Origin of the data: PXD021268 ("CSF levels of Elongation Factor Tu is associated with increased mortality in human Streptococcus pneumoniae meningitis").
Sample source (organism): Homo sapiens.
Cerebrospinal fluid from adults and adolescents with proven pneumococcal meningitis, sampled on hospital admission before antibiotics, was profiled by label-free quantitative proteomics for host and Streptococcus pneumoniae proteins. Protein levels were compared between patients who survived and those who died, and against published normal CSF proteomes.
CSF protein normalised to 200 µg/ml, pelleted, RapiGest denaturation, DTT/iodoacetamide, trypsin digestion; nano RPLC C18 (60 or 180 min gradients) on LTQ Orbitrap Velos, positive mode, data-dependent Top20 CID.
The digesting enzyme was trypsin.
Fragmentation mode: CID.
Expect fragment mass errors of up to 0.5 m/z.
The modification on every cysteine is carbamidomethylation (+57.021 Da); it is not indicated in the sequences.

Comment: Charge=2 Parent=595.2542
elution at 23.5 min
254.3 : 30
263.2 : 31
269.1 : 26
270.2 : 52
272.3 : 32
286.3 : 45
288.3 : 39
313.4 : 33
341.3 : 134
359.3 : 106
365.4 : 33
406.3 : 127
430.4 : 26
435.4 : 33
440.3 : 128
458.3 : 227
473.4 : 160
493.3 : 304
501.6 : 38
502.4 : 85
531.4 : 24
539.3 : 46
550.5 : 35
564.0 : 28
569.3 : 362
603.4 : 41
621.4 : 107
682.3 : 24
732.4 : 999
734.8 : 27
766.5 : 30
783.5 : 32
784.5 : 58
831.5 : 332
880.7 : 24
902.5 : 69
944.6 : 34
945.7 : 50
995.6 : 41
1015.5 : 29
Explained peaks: 406.3 is y3 +CAR, 569.3 is y4 +Y, 732.4 is y5 +Y, 831.5 is y6 +V, 902.5 is y7 +A, 502.4 is y8(2+) +T, 288.3 is b3 +ADT, 359.3 is b4 +A, 458.3 is b5 +V, 621.4 is b6 +Y, 784.5 is b7 +Y, 944.6 is b8 +C, 1015.5 is b9 +A, 493.3 is y8-H2O(2+), 270.2 is b3-H2O, 341.3 is b4-H2O, 440.3 is b5-H2O, 603.4 is b6-H2O, 766.5 is b7-H2O, 430.4 is a5
Top hit: ADTAVYYCAR (0.99)
Calculated mass: 1188.5234 Da | Intensity explained: 81% | Cleavage: one end was not made by the enzyme | Order not fixed by the main ion series: A1-D2